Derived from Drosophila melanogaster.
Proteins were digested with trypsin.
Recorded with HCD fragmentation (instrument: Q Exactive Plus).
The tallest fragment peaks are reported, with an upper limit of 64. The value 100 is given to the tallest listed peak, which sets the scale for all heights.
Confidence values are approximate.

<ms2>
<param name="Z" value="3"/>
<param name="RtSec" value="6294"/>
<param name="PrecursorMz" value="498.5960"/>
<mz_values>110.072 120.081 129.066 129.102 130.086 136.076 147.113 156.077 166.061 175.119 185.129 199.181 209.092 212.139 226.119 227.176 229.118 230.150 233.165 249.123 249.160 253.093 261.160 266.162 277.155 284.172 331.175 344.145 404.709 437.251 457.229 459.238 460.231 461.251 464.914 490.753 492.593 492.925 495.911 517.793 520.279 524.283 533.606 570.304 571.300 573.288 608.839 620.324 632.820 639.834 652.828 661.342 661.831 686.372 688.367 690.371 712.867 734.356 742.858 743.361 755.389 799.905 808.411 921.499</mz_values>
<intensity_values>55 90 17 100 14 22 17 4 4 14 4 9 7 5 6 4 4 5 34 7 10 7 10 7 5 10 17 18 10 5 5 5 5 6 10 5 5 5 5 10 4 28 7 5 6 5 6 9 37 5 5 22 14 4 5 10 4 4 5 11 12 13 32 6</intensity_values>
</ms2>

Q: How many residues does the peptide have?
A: It has 12 residues.

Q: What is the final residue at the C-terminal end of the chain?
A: It is arginine (R).

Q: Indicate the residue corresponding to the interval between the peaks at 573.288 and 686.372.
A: Spacing 113.084 -> leucine or isoleucine (L/I), residue mass 113.084.

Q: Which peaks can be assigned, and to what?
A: y1 +R (175.119); y3 +VY (437.251); y4 +S (524.283); y5 +H (661.342); y5++ (331.175); y6 +F (808.411); y6++ (404.709); y7 +I (921.499); y7++ (461.251); y8++ +L (517.793); y10++ +DD (632.820); y11+++ +K (464.914); b2 +TK (230.150); b5 +DDL (573.288); b6 +I (686.372); b2-H2O (212.139); precursor-H2O+++ (492.593); precursor-NH3+++ (492.925); internal LI-CO (199.181); internal LI (227.176); internal DL (229.118); internal IF-CO (233.165); internal IF (261.160); internal DDL (344.145); internal DDLI (457.229); imm. H (110.072); imm. F (120.081); imm. Y (136.076)

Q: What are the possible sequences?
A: TKDDLIFHSVYR
Assignment confidence: very high
Close rivals: none close